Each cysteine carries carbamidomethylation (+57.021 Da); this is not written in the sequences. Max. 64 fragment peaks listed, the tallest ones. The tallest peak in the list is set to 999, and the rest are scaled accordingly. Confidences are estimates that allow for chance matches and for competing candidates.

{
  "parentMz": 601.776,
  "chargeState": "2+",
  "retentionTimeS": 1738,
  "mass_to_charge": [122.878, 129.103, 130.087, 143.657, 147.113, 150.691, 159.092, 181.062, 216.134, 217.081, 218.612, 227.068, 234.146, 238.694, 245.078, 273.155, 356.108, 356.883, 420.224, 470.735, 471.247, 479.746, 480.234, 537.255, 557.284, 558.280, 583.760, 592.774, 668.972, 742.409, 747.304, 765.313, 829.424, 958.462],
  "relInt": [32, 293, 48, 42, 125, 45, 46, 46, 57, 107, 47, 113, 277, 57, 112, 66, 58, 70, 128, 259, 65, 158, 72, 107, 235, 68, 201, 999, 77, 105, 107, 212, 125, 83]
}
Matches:
1) EDESGKHWSK (prob. 99%)
Formula: C51H75N15O19
Backbone bonds with an ion: 8 of 9
From protein: D-aminoacyl-tRNA deacylase 1 (DTD1, Q8TEA8)
Position in protein: 56-65
Species: Homo sapiens
Annotation: 147.113 (y1), 234.146 (y2), 420.224 (y3), 557.284 (y4), 742.409 (y6), 829.424 (y7), 479.746 (y8++), 537.255 (y9++), 245.078 (b2), 129.103 (y1-H2O), 130.087 (y1-NH3), 216.134 (y2-H2O), 470.735 (y8-H2O++), 227.068 (b2-H2O), 356.108 (b3-H2O), 765.313 (b7-H2O), 217.081 (a2), 592.774 (p-H2O++), 273.155 (internal SGK), 159.092 (W immonium)

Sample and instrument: The material is from Homo sapiens. Ions fragmented via HCD.